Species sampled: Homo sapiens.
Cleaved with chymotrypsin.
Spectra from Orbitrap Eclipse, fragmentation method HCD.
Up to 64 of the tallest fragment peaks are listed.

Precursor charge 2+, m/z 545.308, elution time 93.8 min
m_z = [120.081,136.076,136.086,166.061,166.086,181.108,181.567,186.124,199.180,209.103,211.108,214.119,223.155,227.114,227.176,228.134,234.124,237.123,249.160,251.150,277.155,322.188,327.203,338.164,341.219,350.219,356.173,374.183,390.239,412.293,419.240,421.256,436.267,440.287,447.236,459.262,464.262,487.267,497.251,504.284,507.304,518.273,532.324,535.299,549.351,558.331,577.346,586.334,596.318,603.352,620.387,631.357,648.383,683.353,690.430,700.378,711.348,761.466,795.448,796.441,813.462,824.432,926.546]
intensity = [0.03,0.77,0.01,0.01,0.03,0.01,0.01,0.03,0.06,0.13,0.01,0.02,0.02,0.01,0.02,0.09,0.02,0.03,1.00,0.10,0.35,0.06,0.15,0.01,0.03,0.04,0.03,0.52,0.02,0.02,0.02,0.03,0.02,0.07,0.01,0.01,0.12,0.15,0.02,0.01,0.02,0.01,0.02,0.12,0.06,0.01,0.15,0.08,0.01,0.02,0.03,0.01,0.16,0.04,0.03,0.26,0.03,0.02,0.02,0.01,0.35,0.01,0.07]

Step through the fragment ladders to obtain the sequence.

The precursor has m/z 545.308 and charge 2+, which gives a neutral mass of 1088.601 Da.

y ladder from the C-terminus, baseline water + proton = 19.018:
y1 166.086: +147.068 = F
y2 237.123: +71.037 = A
y3 374.183: +137.060 = H
y4 487.267: +113.084 = L/I
y5 586.334: +99.067 = V
y6 700.378: +114.044 = N
y7 813.462: +113.084 = L/I
y8 926.546: +113.084 = L/I
Going from the last y ion to the whole peptide (MH+): 163.06 = Y

b series, reading in from the N-terminus, initial value a proton (1.007):
b2 277.155: +276.148 = a mass that would fit L/I + Y
b3 390.239: +113.084 = L/I
b4 504.284: +114.045 = N
b5 603.352: +99.068 = V

Assigned peptide YLINVIHAF, theoretical mass 1088.602 Da. Note that the steps do not separate L from I.

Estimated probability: 99%
Labelled peaks:
y1	166.086
y2	237.123
y3	374.183
y4	487.267
y5	586.334
y6	700.378
y7	813.462
y8	926.546
b2	277.155
b3	390.239
b4	504.284
b5	603.352
y3-H2O	356.173
y6-NH3	683.353
y7-NH3	796.441
a2	249.160
internal-HA-CO	181.108
internal-NV-CO	186.124
internal-LI-CO	199.180
internal-HA	209.103
internal-NV	214.119
internal-IH-CO	223.155
internal-LI	227.176
internal-IN	228.134
internal-IH	251.150
internal-IHA	322.188
internal-INV	327.203
internal-LIN	341.219
internal-VIH	350.219
internal-VIHA	421.256
internal-LINV	440.287
internal-NVIH	464.262
Imm-F	120.081
Imm-Y	136.076